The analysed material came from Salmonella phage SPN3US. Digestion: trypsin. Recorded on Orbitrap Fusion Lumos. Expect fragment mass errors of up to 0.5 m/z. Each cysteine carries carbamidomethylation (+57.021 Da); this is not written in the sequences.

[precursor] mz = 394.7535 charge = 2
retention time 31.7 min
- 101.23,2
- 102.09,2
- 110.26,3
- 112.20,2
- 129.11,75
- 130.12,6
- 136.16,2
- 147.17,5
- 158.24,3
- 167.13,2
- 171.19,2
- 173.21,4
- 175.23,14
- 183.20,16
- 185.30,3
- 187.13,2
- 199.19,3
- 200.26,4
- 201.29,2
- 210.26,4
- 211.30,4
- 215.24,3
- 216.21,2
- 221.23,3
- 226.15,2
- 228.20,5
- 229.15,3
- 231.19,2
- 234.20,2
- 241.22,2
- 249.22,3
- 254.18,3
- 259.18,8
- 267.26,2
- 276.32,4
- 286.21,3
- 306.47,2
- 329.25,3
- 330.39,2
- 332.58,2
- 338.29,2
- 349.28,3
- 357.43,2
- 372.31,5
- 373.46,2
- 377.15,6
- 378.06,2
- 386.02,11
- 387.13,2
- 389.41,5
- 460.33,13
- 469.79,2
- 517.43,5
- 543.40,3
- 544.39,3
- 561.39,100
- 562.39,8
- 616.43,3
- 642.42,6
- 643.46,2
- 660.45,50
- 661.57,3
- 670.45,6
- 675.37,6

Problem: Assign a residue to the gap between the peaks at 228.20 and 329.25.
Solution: The spacing of 101.05 matches threonine (T), whose residue mass is 101.05.

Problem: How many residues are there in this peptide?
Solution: The peptide is 7 residues long.

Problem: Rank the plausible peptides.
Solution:
1. KVTALTR - high, 99%

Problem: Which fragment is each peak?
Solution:
y1: 175.23
y2: 276.32
y3: 389.41
y4: 460.33
y5: 561.39
y6: 660.45
b2: 228.20
b3: 329.25
y2-NH3: 259.18
y5-H2O: 543.40
y6-H2O: 642.42
b2-H2O: 210.26
a2: 200.26
prec-H2O(2+): 386.02
y5+i: 562.39
y6+i: 661.57

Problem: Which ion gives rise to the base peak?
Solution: m/z 561.39 is due to y5, that is, the last 5 residues (TALTR), charge 1+.